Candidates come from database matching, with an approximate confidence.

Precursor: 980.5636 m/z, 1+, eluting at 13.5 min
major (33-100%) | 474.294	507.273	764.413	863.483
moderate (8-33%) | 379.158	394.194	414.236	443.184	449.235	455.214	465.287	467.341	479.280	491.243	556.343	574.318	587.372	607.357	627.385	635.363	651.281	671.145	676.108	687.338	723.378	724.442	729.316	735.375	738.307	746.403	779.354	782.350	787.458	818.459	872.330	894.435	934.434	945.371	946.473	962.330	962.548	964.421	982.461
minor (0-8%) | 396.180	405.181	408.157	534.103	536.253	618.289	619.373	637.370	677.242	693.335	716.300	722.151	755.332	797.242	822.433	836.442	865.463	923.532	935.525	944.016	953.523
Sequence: GQAHIKEVV
Certainty: high
Next best: none
Mods: none
Backbone bonds with an ion: 7 of 8
Organism: Homo sapiens
Precursor neutral mass: 979.556 Da
Order not fixed by the main ion series: Q2-A3
Annotation: y4 at 474.294, y5 at 587.372, y6 at 724.442, y8 at 923.532, b4 at 394.194, b5 at 507.273, b6 at 635.363, b7 at 764.413, b8 at 863.483, b7-H2O at 746.403, a5 at 479.280, parent-H2O at 962.548

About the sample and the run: The material is from Homo sapiens. Sample conditions: material: pancreatic islets; clinical group: non-diabetic donor; treatment: none (untreated); extract: HLA class I-bound peptides (W6/32 immunoprecipitation). Measurement was carried out with no protease digestion. Spectra from timsTOF SCP.